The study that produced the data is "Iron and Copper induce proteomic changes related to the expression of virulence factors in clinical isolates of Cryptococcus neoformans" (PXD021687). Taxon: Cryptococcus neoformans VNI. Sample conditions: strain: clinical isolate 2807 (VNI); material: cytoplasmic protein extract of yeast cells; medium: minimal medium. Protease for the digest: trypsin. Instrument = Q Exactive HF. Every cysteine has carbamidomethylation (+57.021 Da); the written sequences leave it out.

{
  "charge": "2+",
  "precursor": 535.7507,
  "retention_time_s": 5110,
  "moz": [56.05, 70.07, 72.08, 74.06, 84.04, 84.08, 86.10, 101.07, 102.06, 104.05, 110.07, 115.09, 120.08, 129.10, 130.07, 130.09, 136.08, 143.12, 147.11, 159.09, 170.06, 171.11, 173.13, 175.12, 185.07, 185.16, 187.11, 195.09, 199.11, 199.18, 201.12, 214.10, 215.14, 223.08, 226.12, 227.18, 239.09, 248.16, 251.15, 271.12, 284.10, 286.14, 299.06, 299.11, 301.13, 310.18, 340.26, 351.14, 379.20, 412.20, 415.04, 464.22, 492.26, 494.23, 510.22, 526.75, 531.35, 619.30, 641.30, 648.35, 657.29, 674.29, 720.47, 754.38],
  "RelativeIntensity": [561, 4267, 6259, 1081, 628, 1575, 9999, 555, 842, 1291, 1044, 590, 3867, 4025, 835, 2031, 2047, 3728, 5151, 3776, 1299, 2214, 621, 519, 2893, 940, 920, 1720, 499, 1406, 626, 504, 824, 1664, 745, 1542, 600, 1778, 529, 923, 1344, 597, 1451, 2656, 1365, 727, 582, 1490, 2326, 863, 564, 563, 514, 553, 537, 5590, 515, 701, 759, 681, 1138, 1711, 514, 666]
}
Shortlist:
1. WNIFDM[+15.9949]TK - firm, 99%
Mods: oxidation on M6
Formula: C49H71N11O14S
Calculated monoisotopic mass: 1069.4903 Da
Precursor mass error: -3.2 ppm
Matched intensity: 42%
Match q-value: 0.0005
Organism: Cryptococcus neoformans
Neutral mass: 1069.487 Da
Residues the ladder does not order: W1-N2, D5-M6
Peak labels: 74.06 = imm. T, 84.08 = imm. K-NH3, 86.10 = imm. L/I, 104.05 = imm. M, 120.08 = imm. F, 129.10 = y1-H2O, 130.09 = y1-NH3, 147.11 = y1, 159.09 = imm. W, 248.16 = y2, 284.10 = b2-NH3, 301.13 = b2, 510.22 = y4, 526.75 = precursor-H2O++, 657.29 = y5